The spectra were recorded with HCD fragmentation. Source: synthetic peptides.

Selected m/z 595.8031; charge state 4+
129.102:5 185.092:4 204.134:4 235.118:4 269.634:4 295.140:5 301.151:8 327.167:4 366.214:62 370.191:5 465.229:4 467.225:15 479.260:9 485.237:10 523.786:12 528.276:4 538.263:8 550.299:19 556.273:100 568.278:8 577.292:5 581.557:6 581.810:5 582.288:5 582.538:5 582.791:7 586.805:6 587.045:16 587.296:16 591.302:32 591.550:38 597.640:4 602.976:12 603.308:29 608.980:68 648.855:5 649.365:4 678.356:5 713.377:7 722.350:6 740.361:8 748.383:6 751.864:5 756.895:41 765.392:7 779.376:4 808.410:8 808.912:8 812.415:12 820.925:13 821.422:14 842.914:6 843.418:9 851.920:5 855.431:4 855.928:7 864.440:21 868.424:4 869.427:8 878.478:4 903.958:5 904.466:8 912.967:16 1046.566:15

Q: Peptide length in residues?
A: 23 amino acid residues.

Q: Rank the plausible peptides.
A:
#1 KGDPSAPSQSELHPALSQAFQGK [almost certain]

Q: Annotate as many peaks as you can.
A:
129.10 → y1-H2O
185.09 → internal PS
204.13 → y2
235.12 → internal HP
269.63 → b6-H2O++
301.15 → b3
327.17 → b7++
467.23 → b5-H2O
479.26 → y4
485.24 → b5
523.79 → y10++
528.28 → a6
538.26 → b6-H2O
550.30 → y5
556.27 → b6
568.28 → b17+++
591.30 → parent-H2O++++
591.55 → parent-NH3++++
608.98 → y17+++
648.86 → y12++
678.36 → y6
713.38 → y13++
722.35 → b8-H2O
740.36 → b8
748.38 → y14-NH3++
751.86 → b15++
756.90 → y14++
765.39 → y7
808.41 → b16++
808.91 → b16++ iso1
812.42 → y15-NH3++
820.93 → y15++
821.42 → y15++ iso1
842.91 → b17-H2O++
843.42 → b17-NH3++
851.92 → b17++
855.43 → y16-H2O++
855.93 → y16-NH3++
864.44 → y16++
868.42 → b9
878.48 → y8
903.96 → y17-H2O++
904.47 → y17-NH3++
912.97 → y17++
1046.57 → y10